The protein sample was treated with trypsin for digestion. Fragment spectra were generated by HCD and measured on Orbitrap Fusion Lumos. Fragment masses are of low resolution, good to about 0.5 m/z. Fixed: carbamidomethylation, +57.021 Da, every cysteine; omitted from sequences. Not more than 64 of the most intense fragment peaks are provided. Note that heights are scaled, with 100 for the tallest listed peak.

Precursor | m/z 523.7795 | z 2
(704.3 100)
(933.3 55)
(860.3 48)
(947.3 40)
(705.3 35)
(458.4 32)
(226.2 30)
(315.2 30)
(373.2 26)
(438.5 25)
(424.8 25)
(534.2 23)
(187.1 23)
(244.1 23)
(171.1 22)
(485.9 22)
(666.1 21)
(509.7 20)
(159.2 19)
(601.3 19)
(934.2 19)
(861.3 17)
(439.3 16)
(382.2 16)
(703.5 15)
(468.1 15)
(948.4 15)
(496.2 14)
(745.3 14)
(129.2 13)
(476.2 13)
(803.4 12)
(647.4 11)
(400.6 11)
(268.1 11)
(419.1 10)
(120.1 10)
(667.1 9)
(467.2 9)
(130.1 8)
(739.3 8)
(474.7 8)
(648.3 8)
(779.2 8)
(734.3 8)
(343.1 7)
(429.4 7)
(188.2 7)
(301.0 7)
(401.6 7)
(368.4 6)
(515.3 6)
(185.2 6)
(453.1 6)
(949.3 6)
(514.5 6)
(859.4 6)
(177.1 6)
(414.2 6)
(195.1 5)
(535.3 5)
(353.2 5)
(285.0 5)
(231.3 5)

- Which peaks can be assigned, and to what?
  y1 = 185.2, y3 = 419.1, y4 = 534.2, y5 = 647.4, y6 = 704.3, y7 = 803.4, y8 = 860.3, y9 = 947.3, b2 = 187.1, b3 = 244.1, b4 = 343.1, b3-H2O = 226.2, b5-H2O = 382.2, a2 = 159.2, a4 or y5-H2O(2+) = 315.2, y4+i = 535.3, y6+i = 705.3, y8+i = 861.3, y9+i = 948.4

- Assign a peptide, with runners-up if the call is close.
  #1 VSGVGIDYAR[+10.0083], secure, 99%

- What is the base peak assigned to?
  Ion y6 is the peak at m/z 704.3: the last 6 residues (GIDYAR), charge 1+.

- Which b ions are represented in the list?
  b2, b3 and b4.